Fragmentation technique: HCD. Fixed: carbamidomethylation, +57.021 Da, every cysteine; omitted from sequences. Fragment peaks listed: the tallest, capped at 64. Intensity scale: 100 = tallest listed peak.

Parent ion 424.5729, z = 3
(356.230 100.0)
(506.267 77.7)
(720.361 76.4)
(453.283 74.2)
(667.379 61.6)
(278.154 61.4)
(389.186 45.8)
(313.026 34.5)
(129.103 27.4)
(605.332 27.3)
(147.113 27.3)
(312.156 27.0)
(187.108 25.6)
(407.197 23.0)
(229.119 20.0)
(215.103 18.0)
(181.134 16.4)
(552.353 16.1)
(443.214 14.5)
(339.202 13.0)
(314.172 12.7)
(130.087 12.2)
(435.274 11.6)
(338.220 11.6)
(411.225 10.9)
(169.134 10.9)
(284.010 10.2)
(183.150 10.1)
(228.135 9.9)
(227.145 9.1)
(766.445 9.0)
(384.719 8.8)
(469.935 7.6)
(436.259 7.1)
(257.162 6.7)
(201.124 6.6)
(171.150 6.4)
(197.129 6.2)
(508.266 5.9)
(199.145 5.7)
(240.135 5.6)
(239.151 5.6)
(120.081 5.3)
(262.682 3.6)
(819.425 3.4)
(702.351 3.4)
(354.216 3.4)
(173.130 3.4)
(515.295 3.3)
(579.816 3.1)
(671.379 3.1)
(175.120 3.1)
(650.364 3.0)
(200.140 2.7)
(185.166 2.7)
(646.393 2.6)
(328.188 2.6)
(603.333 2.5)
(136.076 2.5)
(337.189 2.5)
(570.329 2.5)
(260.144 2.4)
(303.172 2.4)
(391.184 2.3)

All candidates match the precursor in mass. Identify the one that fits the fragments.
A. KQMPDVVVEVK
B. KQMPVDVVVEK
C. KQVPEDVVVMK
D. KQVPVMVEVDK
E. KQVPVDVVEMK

KQVPVDVVEMK, option E. b and y ions that find a matching peak: 2 for A, 2 for B, 7 for C, 8 for D and 15 for E.

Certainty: 99%
Peak assignments: 129.103 -> y1-H2O, 130.087 -> y1-NH3, 147.113 -> y1, 169.134 -> internal VP-CO, 171.150 -> internal VV-CO, 187.108 -> internal VD-CO, 197.129 -> internal VP, 199.145 -> internal VV, 200.140 -> internal QV-CO, 201.124 -> internal VE-CO, 215.103 -> internal VD, 227.145 -> b4^2, 228.135 -> internal QV, 229.119 -> internal VE, 239.151 -> b2-H2O, 240.135 -> b2-NH3, 257.162 -> b2, 260.144 -> y2-H2O, 278.154 -> y2, 303.172 -> y5^2, 312.156 -> internal PVD, 314.172 -> internal VDV, 328.188 -> internal VVE, 338.220 -> b3-H2O, 339.202 -> b3-NH3, 356.230 -> b3, 389.186 -> y3-H2O, 407.197 -> y3, 411.225 -> internal VPVD, 435.274 -> b4-H2O, 436.259 -> b4-NH3, 443.214 -> internal DVVE, 453.283 -> b4, 506.267 -> y4, 552.353 -> b5, 605.332 -> y5, 667.379 -> b6, 702.351 -> y6-H2O, 720.361 -> y6, 766.445 -> b7, 819.425 -> y7